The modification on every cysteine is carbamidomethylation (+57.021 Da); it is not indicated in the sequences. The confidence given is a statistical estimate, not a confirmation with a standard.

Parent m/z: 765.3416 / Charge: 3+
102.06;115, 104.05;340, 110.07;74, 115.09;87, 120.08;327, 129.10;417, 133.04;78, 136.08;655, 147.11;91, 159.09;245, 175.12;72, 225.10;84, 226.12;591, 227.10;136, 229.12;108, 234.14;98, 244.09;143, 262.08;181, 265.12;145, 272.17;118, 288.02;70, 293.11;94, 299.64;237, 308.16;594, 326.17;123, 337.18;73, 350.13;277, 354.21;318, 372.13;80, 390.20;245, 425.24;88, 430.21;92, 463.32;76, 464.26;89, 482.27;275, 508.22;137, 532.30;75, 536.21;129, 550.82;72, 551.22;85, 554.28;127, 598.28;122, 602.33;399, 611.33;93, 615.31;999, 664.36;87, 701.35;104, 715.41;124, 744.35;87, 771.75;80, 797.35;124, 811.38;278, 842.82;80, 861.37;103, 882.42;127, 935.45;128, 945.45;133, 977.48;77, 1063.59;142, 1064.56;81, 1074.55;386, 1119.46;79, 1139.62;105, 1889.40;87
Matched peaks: 390.20 [y3 +KQD] | 615.31 [y5 +PQ] | 308.16 [y5^2] | 945.45 [y8 +GCI] | 293.11 [b2 +YE] | 350.13 [b3 +G] | 536.21 [b4 +W] | 861.37 [b7 +PEV] | 244.09 [y2-H2O] | 598.28 [y5-NH3] | 299.64 [y5-NH3^2] | 265.12 [a2] | 508.22 [a4] | 326.17 [int. PEV] | 354.21 [int. PQK] | 425.24 [int. PEVV] | 482.27 [int. PQKQ] | 554.28 [int. PEVVE] | 102.06 [immonium E] | 104.05 [immonium M] | 133.04 [immonium C(cam)] | 136.08 [immonium Y] | 159.09 [immonium W]
Call: YEGWPEVVEMEGCIPQKQD
P(correct): 90%
Competing matches: none in contention
Modified residues: only the fixed ones | Molecular formula: C100H148N24O34S2 | Matched intensity: 50% | Measured neutral mass: 2293.003 Da | Order not fixed by the main ion series: Y1-E2, P5-V7, V8-E11, G12-I14, P15-Q16, K17-D19

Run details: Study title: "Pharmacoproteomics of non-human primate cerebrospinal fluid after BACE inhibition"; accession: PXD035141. The sample was obtained from Macaca mulatta. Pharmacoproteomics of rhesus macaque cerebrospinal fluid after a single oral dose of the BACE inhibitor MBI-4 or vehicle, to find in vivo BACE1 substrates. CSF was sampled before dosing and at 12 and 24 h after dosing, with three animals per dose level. Conditions of this sample: material: cerebrospinal fluid. Protease for the digest: trypsin. Fragmentation by HCD; spectra measured on Q Exactive.